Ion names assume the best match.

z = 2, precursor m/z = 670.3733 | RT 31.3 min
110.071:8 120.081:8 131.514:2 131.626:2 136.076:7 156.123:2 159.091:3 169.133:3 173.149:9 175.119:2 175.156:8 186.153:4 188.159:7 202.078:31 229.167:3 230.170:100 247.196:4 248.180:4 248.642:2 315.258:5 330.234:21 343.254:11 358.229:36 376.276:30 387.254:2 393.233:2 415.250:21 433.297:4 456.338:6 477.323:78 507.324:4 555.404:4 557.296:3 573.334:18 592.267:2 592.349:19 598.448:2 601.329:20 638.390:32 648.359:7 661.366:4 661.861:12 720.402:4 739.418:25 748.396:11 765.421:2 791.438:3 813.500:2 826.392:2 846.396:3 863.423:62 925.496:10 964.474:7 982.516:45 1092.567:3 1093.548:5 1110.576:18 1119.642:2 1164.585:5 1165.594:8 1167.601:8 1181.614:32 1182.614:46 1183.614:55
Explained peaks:
376.276 → y1 +K(tmt)
477.323 → y2 +T
592.349 → y3 +N(deam)
739.418 → y4 +F
925.496 → y5 +W
982.516 → y6 +G
358.229 → b1 +(tmt)-Q
415.250 → b2 +G
601.329 → b3 +W
748.396 → b4 +F
863.423 → b5 +N(deam)
964.474 → b6 +T
846.396 → b5-17
330.234 → a1
387.254 → a2
573.334 → a3
720.402 → a4
661.366 → precursor-18^2
661.861 → precursor-17^2
120.081 → imm F
159.091 → imm W
230.170 → whole tag
Candidate: (tmt)-QGWFN(deam)TK(tmt)
Confidence: 99%
Also possible: none
PTMs: a TMT 6/10/11-plex tag on the N-terminus, deamidation on N5 and a TMT 6/10/11-plex tag on K7
Calculated monoisotopic mass: 1338.7338 Da
Intensity explained: 59%
Measured neutral mass: 1338.732 Da

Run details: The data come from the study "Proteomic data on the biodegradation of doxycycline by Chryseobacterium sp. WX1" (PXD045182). The material is from Chryseobacterium sp. P567. Sample details: strain: WX1; material: cells; time: 24 h; medium: doxycycline degradation medium. The peptides come from proteins digested with trypsin. Instrument: Orbitrap Exploris 480, HCD.